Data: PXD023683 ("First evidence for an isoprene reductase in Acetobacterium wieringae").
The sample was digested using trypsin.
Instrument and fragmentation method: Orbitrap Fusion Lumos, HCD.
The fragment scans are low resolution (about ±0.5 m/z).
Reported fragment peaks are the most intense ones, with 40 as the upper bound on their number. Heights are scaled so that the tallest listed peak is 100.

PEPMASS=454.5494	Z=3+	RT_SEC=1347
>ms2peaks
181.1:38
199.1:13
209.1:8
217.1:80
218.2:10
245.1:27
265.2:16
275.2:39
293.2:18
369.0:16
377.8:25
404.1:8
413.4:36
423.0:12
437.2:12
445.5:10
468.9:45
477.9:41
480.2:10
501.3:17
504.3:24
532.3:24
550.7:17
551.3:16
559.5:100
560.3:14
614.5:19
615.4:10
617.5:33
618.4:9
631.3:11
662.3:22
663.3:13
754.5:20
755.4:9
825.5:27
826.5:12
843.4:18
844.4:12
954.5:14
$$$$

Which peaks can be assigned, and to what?
a2	217.1
b2	245.1
y2	275.2
y6^2	377.8
y7^2	413.4
y8-H2O^2	468.9
y8^2	477.9
y4	504.3
y9^2	559.5
y5	617.5
y5+i	618.4
y6	754.5
y6+i	755.4
y7	825.5
y7+i	826.5
y8	954.5

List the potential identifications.
DEYEAHINDKK
Confidence: firm, 99%
Lower-ranked matches: -

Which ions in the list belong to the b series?
b2.

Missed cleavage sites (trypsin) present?
Count: 1. Location: after K10.

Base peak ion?
At m/z 559.5 the ion is y9^2, which denotes the last 9 residues (YEAHINDKK), charge 2+.

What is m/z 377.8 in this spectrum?
The m/z 377.8 peak is y6^2, meaning the last 6 residues (HINDKK), charge 2+.